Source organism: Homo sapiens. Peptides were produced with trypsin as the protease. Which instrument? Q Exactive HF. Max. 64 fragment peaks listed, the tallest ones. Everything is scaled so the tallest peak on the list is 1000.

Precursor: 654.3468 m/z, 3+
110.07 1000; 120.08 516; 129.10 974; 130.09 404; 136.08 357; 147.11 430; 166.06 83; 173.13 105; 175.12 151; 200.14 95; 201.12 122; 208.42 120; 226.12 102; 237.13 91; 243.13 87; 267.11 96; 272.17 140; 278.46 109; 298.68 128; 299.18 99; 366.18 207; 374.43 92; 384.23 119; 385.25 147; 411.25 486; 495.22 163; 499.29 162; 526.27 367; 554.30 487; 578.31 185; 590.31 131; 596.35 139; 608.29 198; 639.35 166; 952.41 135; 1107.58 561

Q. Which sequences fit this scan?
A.
#1 DIHELFVPENKLDHVR (0.99)

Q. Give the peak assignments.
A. 110.07: H immonium, 1107.58: y9+, 120.08: F immonium, 554.30: y9++, 411.25: y3+, 526.27: y4+, 366.18: b3+, 608.29: b5+, 578.31: y14+++, 639.35: y5+, 495.22: b4+, 175.12: y1+, 201.12: a2+, 384.23: y6++, 267.11: int HE, 237.13: int HV, 243.13: int EL